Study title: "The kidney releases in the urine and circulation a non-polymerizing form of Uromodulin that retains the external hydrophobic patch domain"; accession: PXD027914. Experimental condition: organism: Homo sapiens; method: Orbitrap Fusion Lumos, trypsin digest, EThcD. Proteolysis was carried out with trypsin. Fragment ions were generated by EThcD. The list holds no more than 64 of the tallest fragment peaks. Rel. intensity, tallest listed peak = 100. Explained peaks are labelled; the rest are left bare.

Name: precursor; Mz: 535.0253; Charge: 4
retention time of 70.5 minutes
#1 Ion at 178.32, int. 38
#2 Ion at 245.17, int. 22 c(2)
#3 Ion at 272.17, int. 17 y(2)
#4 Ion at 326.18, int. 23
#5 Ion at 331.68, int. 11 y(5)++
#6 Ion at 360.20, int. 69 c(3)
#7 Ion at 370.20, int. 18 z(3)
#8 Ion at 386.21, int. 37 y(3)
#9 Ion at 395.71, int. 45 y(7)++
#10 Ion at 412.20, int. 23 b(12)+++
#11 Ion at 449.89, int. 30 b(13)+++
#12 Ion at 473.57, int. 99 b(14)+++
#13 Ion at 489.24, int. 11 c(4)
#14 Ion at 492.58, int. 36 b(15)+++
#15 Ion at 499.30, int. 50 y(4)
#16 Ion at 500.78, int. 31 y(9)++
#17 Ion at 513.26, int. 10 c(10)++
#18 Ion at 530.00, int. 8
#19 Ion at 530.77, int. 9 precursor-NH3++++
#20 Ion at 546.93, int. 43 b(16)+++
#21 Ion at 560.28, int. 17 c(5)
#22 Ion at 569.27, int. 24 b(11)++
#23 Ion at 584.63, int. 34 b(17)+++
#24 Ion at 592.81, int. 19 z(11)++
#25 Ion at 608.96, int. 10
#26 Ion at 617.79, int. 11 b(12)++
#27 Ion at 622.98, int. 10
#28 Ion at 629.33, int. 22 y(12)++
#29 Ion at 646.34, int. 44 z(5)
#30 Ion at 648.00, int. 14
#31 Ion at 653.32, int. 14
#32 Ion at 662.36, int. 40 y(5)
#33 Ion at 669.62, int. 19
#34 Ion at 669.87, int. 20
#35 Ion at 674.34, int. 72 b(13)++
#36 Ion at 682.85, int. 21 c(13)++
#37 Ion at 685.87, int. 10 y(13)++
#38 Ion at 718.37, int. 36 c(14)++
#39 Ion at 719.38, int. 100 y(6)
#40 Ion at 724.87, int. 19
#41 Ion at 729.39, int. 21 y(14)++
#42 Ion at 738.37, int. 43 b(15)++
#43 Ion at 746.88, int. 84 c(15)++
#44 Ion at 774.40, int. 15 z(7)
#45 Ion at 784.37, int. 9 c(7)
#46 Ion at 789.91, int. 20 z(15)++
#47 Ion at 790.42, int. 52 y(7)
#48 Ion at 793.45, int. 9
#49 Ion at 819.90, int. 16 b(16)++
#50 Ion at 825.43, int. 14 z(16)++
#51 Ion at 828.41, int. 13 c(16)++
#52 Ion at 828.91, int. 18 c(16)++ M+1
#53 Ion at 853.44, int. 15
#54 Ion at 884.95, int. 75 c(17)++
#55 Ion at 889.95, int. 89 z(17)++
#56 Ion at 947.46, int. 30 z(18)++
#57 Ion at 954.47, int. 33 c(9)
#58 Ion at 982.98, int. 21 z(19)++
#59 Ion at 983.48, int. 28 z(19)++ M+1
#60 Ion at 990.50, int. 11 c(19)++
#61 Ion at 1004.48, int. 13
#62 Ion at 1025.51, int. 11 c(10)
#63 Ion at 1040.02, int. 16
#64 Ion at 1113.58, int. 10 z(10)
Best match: RADEAHSIGAEPLAGYLNPR
Posterior probability: 99%
Competing matches: none
Modifications: none; Error: +0.4 ppm; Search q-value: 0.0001; Stretches of unproven order: none